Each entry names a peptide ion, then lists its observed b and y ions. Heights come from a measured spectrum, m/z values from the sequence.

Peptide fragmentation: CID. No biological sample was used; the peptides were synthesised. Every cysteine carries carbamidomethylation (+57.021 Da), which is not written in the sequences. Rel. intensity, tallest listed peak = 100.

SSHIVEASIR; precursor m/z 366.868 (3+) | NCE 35
446.272 | 100 = y4; 375.235 | 78 = y3; 327.166 | 53 = b6++; 262.645 | 41 = b5++; 524.283 | 40 = b5; 288.203 | 38 = y2;
575.315 | 36 = y5; 223.640 | 25 = y4++; 175.071 | 22 = b2; 653.325 | 19 = b6; 188.121 | 12 = y3++; 425.214 | 11 = b4;
506.283 | 10 = y9++; 337.695 | 9 = y6++; 406.201 | 9 = b8++; 462.767 | 6 = y8++; 724.362 | 5 = b7; 213.111 | 3 = b4++;
312.130 | 3 = b3

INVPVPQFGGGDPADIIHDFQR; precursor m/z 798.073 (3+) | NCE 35
1033.508 | 100 = y19++; 935.448 | 38 = y17++; 1083.042 | 7 = y20++; 327.203 | 4 = b3; 523.324 | 3 = b5; 606.312 | 3 = y10++;
749.358 | 3 = y14++; 228.134 | 2 = b2; 822.892 | 2 = y15++; 1211.617 | 2 = y10; 702.332 | 1 = y5

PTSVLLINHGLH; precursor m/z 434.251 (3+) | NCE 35
551.822 | 100 = y10++; 602.346 | 39 = y11++; 611.376 | 25 = b6; 577.284 | 22 = y5; 458.772 | 20 = y8++; 402.230 | 16 = y7++;
516.795 | 13 = b10++; 690.368 | 12 = y6; 199.108 | 11 = b2; 498.292 | 11 = b5; 508.306 | 10 = y9++; 156.077 | 9 = y1;
345.688 | 9 = y6++; 326.182 | 8 = y3; 463.241 | 8 = y4; 385.208 | 7 = b4; 232.124 | 5 = y4++; 289.146 | 5 = y5++;
488.285 | 5 = b9++; 803.452 | 5 = y7; 573.338 | 4 = b11++; 269.161 | 3 = y2; 724.460 | 3 = b7; 916.536 | 3 = y8;
286.140 | 2 = b3

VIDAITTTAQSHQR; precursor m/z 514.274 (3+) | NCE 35
664.831 | 100 = y12++; 607.318 | 9 = y11++; 721.373 | 9 = y13++; 213.160 | 8 = b2; 571.799 | 6 = y10++; 399.224 | 4 = b4;
328.187 | 3 = b3; 464.733 | 3 = y8++; 414.210 | 2 = y7++; 655.327 | 2 = y5; 726.364 | 1 = y6

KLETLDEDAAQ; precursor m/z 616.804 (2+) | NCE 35
1086.531 | 100 = b10; 1015.494 | 33 = b9; 585.361 | 32 = b5; 648.247 | 20 = y6; 543.769 | 19 = b10++; 371.229 | 14 = b3;
829.430 | 12 = b7; 700.388 | 11 = b6; 862.379 | 9 = y8; 218.114 | 8 = y2; 944.457 | 8 = b8; 533.220 | 7 = y5;
472.277 | 5 = b4; 761.331 | 5 = y7; 404.178 | 4 = y4; 508.251 | 4 = b9++; 242.186 | 3 = b2; 991.421 | 3 = y9;
289.151 | 2 = y3

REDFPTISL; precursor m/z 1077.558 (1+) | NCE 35
401.178 | 100 = b3; 946.463 | 39 = b8; 548.246 | 34 = b4; 859.431 | 12 = b7; 677.387 | 7 = y6; 746.347 | 4 = b6;
530.318 | 2 = y5

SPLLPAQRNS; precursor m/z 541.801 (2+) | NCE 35
672.342 | 100 = y6; 411.260 | 37 = b4; 298.176 | 19 = b3; 393.217 | 10 = y7++; 785.426 | 10 = y7; 336.675 | 6 = y6++;
489.280 | 5 = b9++; 498.285 | 5 = y9++; 504.252 | 3 = y4; 575.290 | 3 = y5; 376.194 | 2 = y3; 449.759 | 2 = y8++;
898.510 | 2 = y8; 185.092 | 1 = b2; 508.313 | 1 = b5; 579.350 | 1 = b6; 707.409 | 1 = b7; 863.510 | 1 = b8

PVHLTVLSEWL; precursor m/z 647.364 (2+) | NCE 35
581.816 | 100 = b10++; 976.546 | 49 = b9; 760.472 | 36 = b7; 318.181 | 30 = y2; 488.777 | 20 = b9++; 847.456 | 17 = y7;
534.256 | 15 = y4; 447.271 | 10 = b4; 548.319 | 8 = b5; 746.408 | 5 = y6; 1162.625 | 5 = b10; 334.187 | 4 = b3;
380.739 | 3 = b7++; 960.540 | 2 = y8; 549.303 | 1 = y9++

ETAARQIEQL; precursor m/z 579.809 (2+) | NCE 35
514.262 | 100 = b9++; 770.416 | 37 = b7; 899.458 | 37 = b8; 515.288 | 34 = y9++; 389.203 | 18 = y3; 260.160 | 15 = y2;
502.287 | 11 = y4; 450.233 | 9 = b8++; 786.447 | 7 = y6; 529.273 | 5 = b5; 657.331 | 5 = b6; 928.521 | 5 = y8;
373.172 | 4 = b4; 464.764 | 4 = y8++; 630.346 | 4 = y5; 857.484 | 4 = y7; 1027.517 | 4 = b9; 302.135 | 2 = b3;
429.246 | 2 = y7++; 231.098 | 1 = b2; 1029.569 | 1 = y9

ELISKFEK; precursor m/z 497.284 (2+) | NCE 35
751.435 | 100 = y6; 638.351 | 93 = y5; 432.763 | 48 = y7++; 376.221 | 31 = y6++; 243.134 | 29 = b2; 423.224 | 22 = y3;
847.456 | 21 = b7; 551.319 | 14 = y4; 147.113 | 7 = y1; 356.218 | 6 = b3; 276.155 | 4 = y2; 424.232 | 4 = b7++;
319.679 | 3 = y5++; 443.250 | 3 = b4; 571.345 | 3 = b5; 718.413 | 3 = b6; 864.519 | 2 = y7

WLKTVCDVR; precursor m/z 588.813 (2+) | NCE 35
274.187 | 100 = y2; 903.439 | 98 = b7; 749.361 | 49 = y6; 877.456 | 35 = y7; 439.232 | 34 = y7++; 549.245 | 13 = y4;
648.313 | 13 = y5; 175.119 | 11 = y1; 300.171 | 11 = b2; 529.313 | 11 = b4; 275.126 | 9 = y4++; 495.774 | 6 = y8++;
428.266 | 5 = b3; 628.382 | 4 = b5; 389.214 | 3 = y3; 990.540 | 3 = y8; 1002.508 | 3 = b8; 375.184 | 1 = y6++;
501.758 | 1 = b8++; 788.412 | 1 = b6

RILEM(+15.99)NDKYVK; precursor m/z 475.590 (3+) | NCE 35
512.319 | 100 = b4; 639.829 | 67 = b10++; 383.277 | 60 = b3; 457.226 | 53 = y7++; 590.295 | 53 = b9++; 147.113 | 20 = y1;
269.173 | 20 = y4++; 409.245 | 20 = y3; 888.424 | 20 = b7; 270.192 | 13 = b2; 537.340 | 13 = y4; 652.366 | 13 = y5;
659.354 | 13 = b5; 766.409 | 13 = y6; 246.181 | 7 = y2; 444.716 | 7 = b7++; 773.397 | 7 = b6; 1016.519 | 7 = b8